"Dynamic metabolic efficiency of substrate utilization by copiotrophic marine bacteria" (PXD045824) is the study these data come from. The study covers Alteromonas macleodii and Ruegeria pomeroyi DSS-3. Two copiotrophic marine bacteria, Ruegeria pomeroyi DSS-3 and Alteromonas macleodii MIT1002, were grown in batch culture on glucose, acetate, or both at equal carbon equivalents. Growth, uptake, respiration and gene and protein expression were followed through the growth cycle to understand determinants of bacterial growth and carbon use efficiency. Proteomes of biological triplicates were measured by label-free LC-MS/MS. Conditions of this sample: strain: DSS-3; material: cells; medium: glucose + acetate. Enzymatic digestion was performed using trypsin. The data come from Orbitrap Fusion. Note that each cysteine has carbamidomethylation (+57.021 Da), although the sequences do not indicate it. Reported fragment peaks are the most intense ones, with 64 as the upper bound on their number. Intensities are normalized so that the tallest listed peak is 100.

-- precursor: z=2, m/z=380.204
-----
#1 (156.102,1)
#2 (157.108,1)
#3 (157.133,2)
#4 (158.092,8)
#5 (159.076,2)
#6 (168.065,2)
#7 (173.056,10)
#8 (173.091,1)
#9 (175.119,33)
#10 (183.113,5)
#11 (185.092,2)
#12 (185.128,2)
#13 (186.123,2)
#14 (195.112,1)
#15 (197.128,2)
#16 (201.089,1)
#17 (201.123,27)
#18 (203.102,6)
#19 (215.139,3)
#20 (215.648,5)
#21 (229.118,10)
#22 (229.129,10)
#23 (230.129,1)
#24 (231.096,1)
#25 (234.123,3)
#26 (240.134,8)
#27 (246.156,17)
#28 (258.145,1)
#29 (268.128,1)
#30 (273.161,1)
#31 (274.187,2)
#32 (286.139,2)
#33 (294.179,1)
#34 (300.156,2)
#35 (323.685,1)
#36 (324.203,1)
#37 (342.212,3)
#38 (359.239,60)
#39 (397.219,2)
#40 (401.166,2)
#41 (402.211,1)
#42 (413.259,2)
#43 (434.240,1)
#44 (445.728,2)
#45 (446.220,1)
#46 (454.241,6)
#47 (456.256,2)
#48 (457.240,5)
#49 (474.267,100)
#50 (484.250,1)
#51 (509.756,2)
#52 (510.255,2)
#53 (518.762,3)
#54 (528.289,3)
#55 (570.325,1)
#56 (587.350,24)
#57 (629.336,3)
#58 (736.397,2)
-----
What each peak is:
175.119,y1 +R
246.156,y2 +A
359.239,y3 +I
474.267,y4 +D
587.350,y5 +I
294.179,y5++
173.056,b2 +GD
286.139,b3 +I
401.166,b4 +D
157.108,y1-H2O
158.092,y1-NH3
229.129,y2-NH3
342.212,y3-NH3
456.256,y4-H2O
457.240,y4-NH3
570.325,y5-NH3
268.128,b3-H2O
258.145,a3
157.133,int(IA-CO)
185.128,int(IA)
201.123,int(DI-CO)
229.118,int(DI)
300.156,int(DIA)
Best match: GDIDIAR
Probability: 0.99
Close rivals: none
Modifications: none; Chemical formula: C31H54N10O12; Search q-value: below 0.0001; Organism: Ruegeria pomeroyi; Observed mass: 758.393 Da